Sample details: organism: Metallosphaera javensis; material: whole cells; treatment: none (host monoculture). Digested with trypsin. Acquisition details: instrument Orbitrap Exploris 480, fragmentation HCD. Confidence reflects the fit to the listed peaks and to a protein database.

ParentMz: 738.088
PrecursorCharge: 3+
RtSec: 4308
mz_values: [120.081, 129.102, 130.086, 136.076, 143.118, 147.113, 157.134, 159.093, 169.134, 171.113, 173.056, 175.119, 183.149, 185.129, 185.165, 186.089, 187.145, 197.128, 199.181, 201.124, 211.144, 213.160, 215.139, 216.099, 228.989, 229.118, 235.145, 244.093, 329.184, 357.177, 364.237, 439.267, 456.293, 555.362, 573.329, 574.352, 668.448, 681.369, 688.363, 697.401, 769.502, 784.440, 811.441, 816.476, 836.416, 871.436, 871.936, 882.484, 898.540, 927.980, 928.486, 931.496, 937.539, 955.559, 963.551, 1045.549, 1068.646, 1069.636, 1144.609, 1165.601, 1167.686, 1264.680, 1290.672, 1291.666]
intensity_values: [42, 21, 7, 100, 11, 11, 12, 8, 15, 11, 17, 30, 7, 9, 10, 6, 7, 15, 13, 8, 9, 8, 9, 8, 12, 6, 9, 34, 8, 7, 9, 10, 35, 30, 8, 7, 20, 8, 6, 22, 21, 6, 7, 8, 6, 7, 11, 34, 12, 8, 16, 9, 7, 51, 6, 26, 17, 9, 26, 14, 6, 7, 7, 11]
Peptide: LLHLGYNAYVLGETIVPAIR (confidence 0.99)
Calculated mass: 2211.2416 Da; Explained intensity: 61%; Cleavages seen: 13 of 19; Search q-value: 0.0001; Measured neutral mass: 2211.242 Da; Residues the ladder does not order: L1-H3, L4-Y6, P17-I19
Peaks accounted for: immonium Y at 136.076; int(LG-28) at 143.118; int(AI-28) at 157.134; int(VP-28) at 169.134; int(LG) at 171.113; y1 at 175.119; int(AI) at 185.129; int(VL-28) at 185.165; int(NA) at 186.089; int(TI-28) at 187.145; int(VP) at 197.128; a2 at 199.181; int(VL) at 213.160; int(TI) at 215.139; b3 at 364.237; y4-17 at 439.267; y4 at 456.293; y5 at 555.362; y6 at 668.448; b6 at 697.401; y7 at 769.502; b7 at 811.441; b8 at 882.484; y8 at 898.540; y9-18 at 937.539; y9 at 955.559; b9 at 1045.549; y10 at 1068.646; b10 at 1144.609